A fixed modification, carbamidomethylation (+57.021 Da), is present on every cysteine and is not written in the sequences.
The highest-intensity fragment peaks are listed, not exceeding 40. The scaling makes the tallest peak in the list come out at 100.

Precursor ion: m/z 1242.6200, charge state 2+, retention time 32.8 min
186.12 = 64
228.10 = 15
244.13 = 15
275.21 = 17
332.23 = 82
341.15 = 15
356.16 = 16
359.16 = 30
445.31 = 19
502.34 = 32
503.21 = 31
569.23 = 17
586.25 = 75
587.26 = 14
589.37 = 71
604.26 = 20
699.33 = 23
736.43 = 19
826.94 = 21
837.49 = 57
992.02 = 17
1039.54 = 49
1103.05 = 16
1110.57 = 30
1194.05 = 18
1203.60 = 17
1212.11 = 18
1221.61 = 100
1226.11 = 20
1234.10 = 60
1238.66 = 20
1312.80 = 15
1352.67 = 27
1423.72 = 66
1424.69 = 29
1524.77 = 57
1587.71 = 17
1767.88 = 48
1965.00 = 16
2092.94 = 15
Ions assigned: 186.12 [int. GK] | 228.10 [b2-H2O] | 244.13 [int. DK] | 275.21 [y2] | 332.23 [y3] | 341.15 [int. TQE-H2O] | 356.16 [b3-H2O] | 359.16 [int. TQE] | 445.31 [y4] | 502.34 [y5] | 503.21 [b4] | 586.25 [b5-H2O] | 589.37 [y6] | 604.26 [b5] | 699.33 [b6-H2O] | 736.43 [y7] | 826.94 [y16++] | 837.49 [y8] | 1039.54 [y10] | 1110.57 [y11] | 1221.61 [y12-NH3] | 1234.10 [p-NH3++] | 1352.67 [y13] | 1423.72 [y14] | 1524.77 [y15] | 1767.88 [y17] | 1965.00 [y19-NH3]
Matches:
- [+43.0058]-TTQETIDKTANQASDTFSGIGKK - 0.99
Modifications: carbamylation on the N-terminus | Elemental formula: C103H170N30O41 | Monoisotopic mass: 2483.2140 Da | Explained intensity: 82% | Bond coverage: 16 of 22

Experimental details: Organism(s): Homo sapiens. The sample: material: lung tissue; clinical group: adjacent non-tumor lung; method: label-free LC-MS/MS, Q Exactive, basic reversed-phase fractionation; fraction: bRPLC fraction 09. Peptides were generated by digestion with trypsin. The peptide ions were fragmented by HCD.